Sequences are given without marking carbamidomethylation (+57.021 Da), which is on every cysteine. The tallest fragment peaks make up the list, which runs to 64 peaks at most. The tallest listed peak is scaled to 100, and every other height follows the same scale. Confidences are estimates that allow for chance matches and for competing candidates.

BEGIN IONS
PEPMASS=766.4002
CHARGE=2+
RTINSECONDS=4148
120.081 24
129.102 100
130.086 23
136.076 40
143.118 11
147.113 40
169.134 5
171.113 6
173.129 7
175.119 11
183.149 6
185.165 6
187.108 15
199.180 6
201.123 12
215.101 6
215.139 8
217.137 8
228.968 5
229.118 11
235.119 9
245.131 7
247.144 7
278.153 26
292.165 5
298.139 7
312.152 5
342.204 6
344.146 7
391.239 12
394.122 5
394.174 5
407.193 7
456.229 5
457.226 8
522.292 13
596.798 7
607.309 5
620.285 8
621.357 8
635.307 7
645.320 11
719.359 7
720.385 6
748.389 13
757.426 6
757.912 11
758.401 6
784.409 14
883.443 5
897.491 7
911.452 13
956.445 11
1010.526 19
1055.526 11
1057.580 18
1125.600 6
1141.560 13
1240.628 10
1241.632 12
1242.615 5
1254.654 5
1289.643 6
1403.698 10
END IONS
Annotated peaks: y1 147.113, y2 278.153, y3 391.239, y6 784.409, y7 897.491, y9 1125.600, y10 1240.628, y11 1403.698, b2 292.165, b3 407.193, b5 635.307, b6 748.389, b7 911.452, b7²⁺ 456.229, b8 1010.526, b9 1141.560, b10 1254.654, y1-H2O 129.102, y1-NH3 130.086, a5 607.309, int. DLI 342.204, int. DDL 344.146, int. YDD 394.122, imm. Y 136.076, y10 M+1 1241.632
Leading candidate: KYDDLIYVMLMK - 0.99
Intensity explained: 55%
Bonds covered: 10 of 11
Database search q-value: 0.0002
Order taken from the database: D4-L5

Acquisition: Recorded for this sample: organism: Metallosphaera javensis and Candidatus Micrarchaeota ARM-1; material: whole cells; treatment: co-culture with symbiont ARM-1. Protease: trypsin. MS instrument: Orbitrap Exploris 480 | fragmentation: HCD.